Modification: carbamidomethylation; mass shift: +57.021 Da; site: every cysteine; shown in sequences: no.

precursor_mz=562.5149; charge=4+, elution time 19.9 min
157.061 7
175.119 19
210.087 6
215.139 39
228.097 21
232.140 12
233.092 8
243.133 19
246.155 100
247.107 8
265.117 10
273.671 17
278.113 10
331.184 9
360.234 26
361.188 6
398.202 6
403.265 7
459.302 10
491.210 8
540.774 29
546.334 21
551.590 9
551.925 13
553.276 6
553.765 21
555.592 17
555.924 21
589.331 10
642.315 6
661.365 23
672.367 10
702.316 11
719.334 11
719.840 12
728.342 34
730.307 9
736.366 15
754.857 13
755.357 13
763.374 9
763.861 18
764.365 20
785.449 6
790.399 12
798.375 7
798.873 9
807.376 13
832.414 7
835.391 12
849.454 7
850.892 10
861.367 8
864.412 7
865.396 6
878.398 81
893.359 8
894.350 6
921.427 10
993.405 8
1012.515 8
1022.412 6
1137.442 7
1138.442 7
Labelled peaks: 403.265 y3+, 589.331 y5+, 736.366 y6+, 849.454 y7+, 1012.515 y8+, 864.412 y14++, 921.427 y15++, 243.133 b2+, 1022.412 b8+, 865.396 b14++, 672.367 y6-CH4SO+, 719.334 y6-NH3+, 785.449 y7-CH4SO+, 832.414 y7-NH3+, 215.139 a2+
Candidate: LEYNYN[+0.9840]SHNVYIM[+15.9949]ADKQK
Estimated confidence: low
Next best: LEYNYNSHN[+0.9840]VYIM[+15.9949]ADKQK, very low; LEYN[+0.9840]YNSHNVYIM[+15.9949]ADKQK, very low

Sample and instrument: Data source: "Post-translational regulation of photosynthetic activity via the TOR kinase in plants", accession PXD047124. Organism(s): Nicotiana benthamiana. Agroinfiltrated leaves; biotin-labelled proteins enriched on streptavidin beads, or GFP-fusions immunoprecipitated with anti-GFP nanobody beads; on-bead or S-trap trypsin digestion; C18 nanoLC, Q Exactive Plus positive mode, top-10 DDA. The sample: material: leaf; treatment: vehicle (DMSO). The digest was prepared with trypsin. Fragment ions were generated by HCD.